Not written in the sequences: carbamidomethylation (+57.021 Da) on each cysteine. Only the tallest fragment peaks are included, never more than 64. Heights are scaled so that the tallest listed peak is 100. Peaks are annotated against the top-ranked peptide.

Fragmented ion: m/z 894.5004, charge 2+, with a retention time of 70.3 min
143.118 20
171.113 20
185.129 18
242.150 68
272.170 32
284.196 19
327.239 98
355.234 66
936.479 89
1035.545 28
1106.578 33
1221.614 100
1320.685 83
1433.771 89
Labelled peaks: 272.17: y2, 936.48: y8, 1035.55: y9, 1106.58: y10, 1221.61: y11, 1320.69: y12, 1433.77: y13, 185.13: b2, 242.15: b3, 355.23: b4, 327.24: a4, 143.12: int. GI-CO, 171.11: int. GI, 284.20: int. GIL
Potential peptides:
1. LAGILVDAVSETFTVPR (99%)
Molecular formula: C81H134N20O25
Calculated monoisotopic mass: 1786.9829 Da
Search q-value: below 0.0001
From protein: Chemotaxis protein cheW (CCNA_00803, A0A0H3C4M8)
Residues: 90-106
Species: Caulobacter vibrioides
Stretches of unproven order: L1-A2, S10-V15, P16-R17

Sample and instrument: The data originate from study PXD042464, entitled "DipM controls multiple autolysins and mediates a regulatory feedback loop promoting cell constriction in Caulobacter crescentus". In terms of species, the sample is from Caulobacter vibrioides. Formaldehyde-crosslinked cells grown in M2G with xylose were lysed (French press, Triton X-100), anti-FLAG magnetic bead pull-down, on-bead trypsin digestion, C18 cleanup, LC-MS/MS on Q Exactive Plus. Sample conditions: strain: NA1000 derivative; material: cells; extract: anti-FLAG co-immunoprecipitation after formaldehyde crosslinking. Proteins were cut into peptides with trypsin. The peptide ions were fragmented by HCD; the mass spectrometer was Q Exactive Plus.